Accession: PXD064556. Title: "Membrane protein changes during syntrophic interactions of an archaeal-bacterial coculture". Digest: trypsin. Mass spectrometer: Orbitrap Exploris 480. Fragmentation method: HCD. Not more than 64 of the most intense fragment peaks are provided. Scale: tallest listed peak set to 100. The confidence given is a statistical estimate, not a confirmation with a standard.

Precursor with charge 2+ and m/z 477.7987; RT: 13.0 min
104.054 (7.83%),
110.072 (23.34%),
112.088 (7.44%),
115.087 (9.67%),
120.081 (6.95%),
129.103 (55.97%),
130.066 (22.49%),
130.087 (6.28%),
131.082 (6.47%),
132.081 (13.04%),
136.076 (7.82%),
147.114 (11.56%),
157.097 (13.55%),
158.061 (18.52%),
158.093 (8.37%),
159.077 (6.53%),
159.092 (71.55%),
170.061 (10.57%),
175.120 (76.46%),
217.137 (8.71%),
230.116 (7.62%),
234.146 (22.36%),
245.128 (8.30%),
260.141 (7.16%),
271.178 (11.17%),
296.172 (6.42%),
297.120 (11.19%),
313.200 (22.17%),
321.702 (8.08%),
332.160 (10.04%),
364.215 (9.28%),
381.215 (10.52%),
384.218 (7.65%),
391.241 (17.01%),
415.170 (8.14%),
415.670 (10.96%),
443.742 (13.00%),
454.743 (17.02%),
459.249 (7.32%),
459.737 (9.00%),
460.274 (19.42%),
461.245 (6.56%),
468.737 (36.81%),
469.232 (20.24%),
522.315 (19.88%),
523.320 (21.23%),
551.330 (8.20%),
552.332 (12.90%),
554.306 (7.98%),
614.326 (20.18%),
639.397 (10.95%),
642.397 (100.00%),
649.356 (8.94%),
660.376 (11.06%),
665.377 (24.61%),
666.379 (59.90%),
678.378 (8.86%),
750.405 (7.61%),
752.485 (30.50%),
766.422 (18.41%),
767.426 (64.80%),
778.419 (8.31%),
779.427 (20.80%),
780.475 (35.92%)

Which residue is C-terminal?
Arginine, symbol R.

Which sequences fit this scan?
GVRPGSLIR
Est. probability: 95%

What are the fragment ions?
y1	175.120
y6	642.397
y6++	321.702
b2	157.097
b3	313.200
b6	554.306
b8	780.475
y1-NH3	158.093
y2-NH3	271.178
y7-NH3++	391.241
b3-NH3	296.172
a2	129.103
a8	752.485
R-NH3 immonium	112.088